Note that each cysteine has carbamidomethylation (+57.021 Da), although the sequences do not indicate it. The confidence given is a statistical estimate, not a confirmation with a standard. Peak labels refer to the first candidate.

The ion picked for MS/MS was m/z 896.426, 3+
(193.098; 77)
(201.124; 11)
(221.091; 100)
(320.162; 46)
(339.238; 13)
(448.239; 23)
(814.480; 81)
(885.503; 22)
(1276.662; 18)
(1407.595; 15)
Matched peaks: {"y4": 448.239, "y9": 885.503, "y12 +PYM": 1276.662, "b2 +GY": 221.091, "b3 +V": 320.162, "a2": 193.098, "internal VT": 201.124}
Leading candidate: GYVFNSDEVDREPYMAPGLVTAEK
Confidence in the match: fairly confident
Modified residues: none
Elemental formula: C119H179N29O40S
Monoisotopic mass: 2686.2585 Da
Explained intensity: 73%
Neutral mass: 2686.256 Da
Order not fixed by the main ion series: G1-Y2, F4-E12, P13-M15, A16-V20, T21-K24

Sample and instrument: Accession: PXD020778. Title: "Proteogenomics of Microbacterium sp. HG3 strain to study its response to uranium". The sample material stems from Microbacterium sp. Sample conditions: strain: HG3. Digestion was done with trypsin. Mass spectrometer used: Q Exactive HF.